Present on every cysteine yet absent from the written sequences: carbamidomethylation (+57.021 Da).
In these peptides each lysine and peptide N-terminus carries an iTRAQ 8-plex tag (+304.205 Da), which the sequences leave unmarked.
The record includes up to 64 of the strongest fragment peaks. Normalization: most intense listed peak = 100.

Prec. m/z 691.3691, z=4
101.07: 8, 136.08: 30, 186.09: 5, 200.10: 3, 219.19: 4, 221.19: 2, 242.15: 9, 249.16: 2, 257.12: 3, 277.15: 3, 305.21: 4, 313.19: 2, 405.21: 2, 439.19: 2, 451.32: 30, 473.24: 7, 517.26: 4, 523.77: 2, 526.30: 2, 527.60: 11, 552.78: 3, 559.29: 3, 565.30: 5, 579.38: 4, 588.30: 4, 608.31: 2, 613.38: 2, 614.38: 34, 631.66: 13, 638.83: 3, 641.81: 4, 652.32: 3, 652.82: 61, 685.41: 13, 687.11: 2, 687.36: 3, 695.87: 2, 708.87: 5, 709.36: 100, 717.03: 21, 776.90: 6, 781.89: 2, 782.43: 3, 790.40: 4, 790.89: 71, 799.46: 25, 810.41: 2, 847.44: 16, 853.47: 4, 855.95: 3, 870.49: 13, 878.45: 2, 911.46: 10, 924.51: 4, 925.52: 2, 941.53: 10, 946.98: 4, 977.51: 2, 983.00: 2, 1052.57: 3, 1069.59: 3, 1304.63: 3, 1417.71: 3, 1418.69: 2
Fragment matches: 451.32: y1; 614.38: y2; 685.41: y3; 799.46: y4; 870.49: y5; 941.53: y6; 1069.59: y7; 517.26: b6^2+; 552.78: b7^2+; 588.30: b8^2+; 1304.63: b9; 652.82: b9^2+; 1417.71: b10; 709.36: b10^2+; 790.89: b11^2+; 847.44: b12^2+; 911.46: b13^2+; 946.98: b14^2+; 782.43: y4-17; 853.47: y5-17; 924.51: y6-17; 1052.57: y7-17; 781.89: b11-18^2+; 687.11: p-17^4+; 186.09: internal AN; 200.10: internal QA; 242.15: internal LQ; 249.16: internal LY-28; 257.12: internal AAN; 277.15: internal LY; 313.19: internal LQA; 405.21: internal YLQ; 101.07: immonium Q; 136.08: immonium Y; 305.21: tag ion; 687.36: p-17^4+ M+1
Possible sequences:
- DRNVEDAAELYLQAANAYK | 0.99
Modifications: only the fixed ones
Molecular formula: C107[13C]14H192N32[15N]2O39
Theoretical neutral mass: 2761.4496 Da
Error: -0.8 ppm
Explained intensity: 81%
Backbone bonds with an ion: 13 of 18
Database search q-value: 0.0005
Protein match: Uncharacterized protein (PTTT1_LOCUS22115, A0A8J9T2X3)

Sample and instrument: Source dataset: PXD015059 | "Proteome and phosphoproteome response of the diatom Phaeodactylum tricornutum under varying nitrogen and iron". organism=Phaeodactylum tricornutum. Sample details: material: cells. Digestion was done with trypsin. For these measurements the instrument was LTQ Orbitrap Velos.